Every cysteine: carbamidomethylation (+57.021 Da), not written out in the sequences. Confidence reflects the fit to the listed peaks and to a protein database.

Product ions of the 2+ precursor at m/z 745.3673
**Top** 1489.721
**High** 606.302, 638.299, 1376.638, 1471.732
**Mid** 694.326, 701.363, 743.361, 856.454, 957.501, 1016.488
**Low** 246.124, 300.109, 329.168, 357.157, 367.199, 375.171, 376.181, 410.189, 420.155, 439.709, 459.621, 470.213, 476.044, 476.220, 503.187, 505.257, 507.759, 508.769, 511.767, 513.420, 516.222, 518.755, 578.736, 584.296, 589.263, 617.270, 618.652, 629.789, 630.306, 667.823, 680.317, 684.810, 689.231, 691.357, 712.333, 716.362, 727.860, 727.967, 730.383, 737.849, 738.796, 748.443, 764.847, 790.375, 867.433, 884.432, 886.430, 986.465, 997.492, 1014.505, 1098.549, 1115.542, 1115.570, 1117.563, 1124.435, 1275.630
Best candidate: LTCTGTLHTCLGR
Estimated probability: 99%
Backbone bonds with an ion: 10 of 12
Protein: GTP 3',8-cyclase (moaA, Q9AC48)
Residues: 283-295
Observed mass: 1488.720 Da
Labelled peaks: 357.157: b3-H2O | 375.171: b3 | 420.155: TCTG internal | 476.220: b4 | 505.257: y4 | 507.759: y9++ | 606.302: y5 | 629.789: b11++ | 638.299: y11++ | 680.317: y12-NH3++ | 743.361: y6 | 856.454: y7 | 884.432: b8 | 957.501: y8 | 997.492: y9-NH3 | 1014.505: y9 | 1098.549: y10-NH3 | 1115.570: y10 | 1376.638: y12 | 1489.721: precursor

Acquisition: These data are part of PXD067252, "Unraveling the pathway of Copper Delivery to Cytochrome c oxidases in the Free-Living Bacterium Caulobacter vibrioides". Sampled organism(s): Caulobacter vibrioides NA1000. Sample conditions: strain: NA1000; material: whole cells. Proteolysis was carried out with trypsin. Mass spectrometer: timsTOF Pro.